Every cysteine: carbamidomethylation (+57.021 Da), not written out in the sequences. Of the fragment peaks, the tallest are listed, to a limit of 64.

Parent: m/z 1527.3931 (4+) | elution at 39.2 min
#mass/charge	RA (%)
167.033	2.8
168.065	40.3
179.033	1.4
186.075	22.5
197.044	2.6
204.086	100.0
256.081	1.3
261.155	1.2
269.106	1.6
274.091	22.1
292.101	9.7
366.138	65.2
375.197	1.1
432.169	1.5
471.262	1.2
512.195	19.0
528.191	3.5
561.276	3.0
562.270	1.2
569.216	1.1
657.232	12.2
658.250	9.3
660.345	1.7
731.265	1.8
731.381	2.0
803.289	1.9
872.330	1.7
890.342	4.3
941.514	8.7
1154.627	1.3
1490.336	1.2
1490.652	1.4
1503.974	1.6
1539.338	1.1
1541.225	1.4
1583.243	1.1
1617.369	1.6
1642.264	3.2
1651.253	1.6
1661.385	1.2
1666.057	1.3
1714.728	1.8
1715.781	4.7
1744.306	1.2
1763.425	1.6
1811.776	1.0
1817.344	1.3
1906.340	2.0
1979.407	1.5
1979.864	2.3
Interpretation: unassigned
Neutral mass: 6105.543 Da

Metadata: Proteolysis was carried out with trypsin. Fragmentation = HCD.